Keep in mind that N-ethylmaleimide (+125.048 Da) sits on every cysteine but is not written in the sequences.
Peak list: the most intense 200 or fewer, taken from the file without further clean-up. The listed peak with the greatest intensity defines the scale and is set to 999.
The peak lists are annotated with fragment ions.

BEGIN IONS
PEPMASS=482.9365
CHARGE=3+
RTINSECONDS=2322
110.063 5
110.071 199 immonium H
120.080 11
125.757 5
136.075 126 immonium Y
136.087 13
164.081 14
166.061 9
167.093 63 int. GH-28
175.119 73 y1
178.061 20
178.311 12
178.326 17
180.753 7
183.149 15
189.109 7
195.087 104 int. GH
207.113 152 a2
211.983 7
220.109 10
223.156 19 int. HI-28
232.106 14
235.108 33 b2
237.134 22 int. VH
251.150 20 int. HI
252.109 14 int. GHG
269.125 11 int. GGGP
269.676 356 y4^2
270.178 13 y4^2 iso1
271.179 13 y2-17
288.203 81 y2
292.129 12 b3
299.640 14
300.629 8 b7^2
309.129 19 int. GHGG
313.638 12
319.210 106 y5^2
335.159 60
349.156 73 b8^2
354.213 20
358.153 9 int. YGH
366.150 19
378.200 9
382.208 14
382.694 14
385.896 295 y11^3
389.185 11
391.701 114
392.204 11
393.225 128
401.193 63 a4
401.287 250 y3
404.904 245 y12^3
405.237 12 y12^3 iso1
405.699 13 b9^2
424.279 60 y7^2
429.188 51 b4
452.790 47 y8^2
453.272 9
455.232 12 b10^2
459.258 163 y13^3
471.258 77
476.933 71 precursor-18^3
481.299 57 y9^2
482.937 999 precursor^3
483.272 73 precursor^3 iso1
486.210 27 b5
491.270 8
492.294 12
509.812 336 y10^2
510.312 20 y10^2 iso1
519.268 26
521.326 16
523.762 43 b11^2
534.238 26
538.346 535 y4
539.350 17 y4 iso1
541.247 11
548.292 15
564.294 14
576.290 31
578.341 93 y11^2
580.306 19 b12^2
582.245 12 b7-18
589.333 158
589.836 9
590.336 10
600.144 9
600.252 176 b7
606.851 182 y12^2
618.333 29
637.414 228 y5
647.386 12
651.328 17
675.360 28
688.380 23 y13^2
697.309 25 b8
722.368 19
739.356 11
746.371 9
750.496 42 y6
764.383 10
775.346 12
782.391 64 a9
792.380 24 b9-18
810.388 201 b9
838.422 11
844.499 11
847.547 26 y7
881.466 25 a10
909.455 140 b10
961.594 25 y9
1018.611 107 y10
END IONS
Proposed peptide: AYGHGGGPIVHIIR
Conf.: 0.99
Modifications: none; Calculated mass: 1445.7892 Da; Mass error: -1.0 ppm; Explained intensity: 84%; Cleavages seen: 13 of 13; Neutral mass: 1445.788 Da

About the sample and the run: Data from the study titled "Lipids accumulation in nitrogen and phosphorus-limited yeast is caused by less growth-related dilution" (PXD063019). Species in the dataset: Yarrowia lipolytica and Rhodotorula toruloides. Experimental condition: strain: IFO0880; material: cells; method: label-free data-dependent acquisition, Orbitrap Fusion Lumos. The proteins were cleaved with trypsin. Fragmentation technique: HCD.